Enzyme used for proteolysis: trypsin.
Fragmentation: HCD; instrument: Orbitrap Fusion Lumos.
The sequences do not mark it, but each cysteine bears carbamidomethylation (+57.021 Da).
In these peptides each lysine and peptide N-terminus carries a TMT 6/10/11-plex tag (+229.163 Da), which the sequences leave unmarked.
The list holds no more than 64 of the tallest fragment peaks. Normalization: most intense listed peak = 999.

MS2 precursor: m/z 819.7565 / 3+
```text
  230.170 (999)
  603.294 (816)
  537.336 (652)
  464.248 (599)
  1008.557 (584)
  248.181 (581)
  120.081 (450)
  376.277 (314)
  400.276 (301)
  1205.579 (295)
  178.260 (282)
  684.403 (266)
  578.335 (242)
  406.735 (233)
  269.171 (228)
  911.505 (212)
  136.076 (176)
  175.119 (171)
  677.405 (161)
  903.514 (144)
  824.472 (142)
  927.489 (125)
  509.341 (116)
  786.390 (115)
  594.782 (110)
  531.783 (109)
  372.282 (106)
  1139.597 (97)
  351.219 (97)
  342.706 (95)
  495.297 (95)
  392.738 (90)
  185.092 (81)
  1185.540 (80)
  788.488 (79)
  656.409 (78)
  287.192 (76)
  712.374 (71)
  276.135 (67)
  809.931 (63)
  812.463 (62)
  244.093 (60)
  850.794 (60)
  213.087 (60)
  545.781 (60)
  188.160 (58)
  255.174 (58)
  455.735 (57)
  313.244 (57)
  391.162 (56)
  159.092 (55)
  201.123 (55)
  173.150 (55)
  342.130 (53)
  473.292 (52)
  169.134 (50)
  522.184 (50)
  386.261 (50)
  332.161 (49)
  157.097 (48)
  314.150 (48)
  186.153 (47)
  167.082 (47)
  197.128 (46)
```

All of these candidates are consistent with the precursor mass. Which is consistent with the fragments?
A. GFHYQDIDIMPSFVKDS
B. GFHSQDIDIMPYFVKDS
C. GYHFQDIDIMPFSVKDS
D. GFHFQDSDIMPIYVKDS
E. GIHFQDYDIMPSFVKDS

Selected: E, GIHFQDYDIMPSFVKDS. In terms of matched b and y ions, the counts are 10 for A, 4 for B, 9 for C, 3 for D and 19 for E.

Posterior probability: 99%
Fragment assignments:
230.170,whole tag
603.294,b(8)++
537.336,b(3)
464.248,b(6)++
1008.557,y(7)
120.081,immonium F
400.276,b(2)
1205.579,b(8)
684.403,b(4)
578.335,y(3)
406.735,b(5)++
269.171,b(3)++
911.505,y(6)
136.076,immonium Y
677.405,y(4)
903.514,internal-PSFVKD
824.472,y(5)
927.489,b(6)
509.341,a(3)
594.782,b(8)-NH3++
372.282,a(2)
1139.597,y(8)
342.706,b(4)++
185.092,internal-PS
788.488,internal-PSFVK
656.409,a(4)
287.192,b(1)
276.135,internal-FQ
812.463,b(5)
244.093,internal-QD
545.781,b(7)++
455.735,b(6)-NH3++
391.162,internal-FQD
473.292,internal-KD
522.184,internal-QDYD
332.161,internal-PSF
157.097,internal-PS-CO
314.150,internal-PSF-H2O
167.082,internal-PS-H2O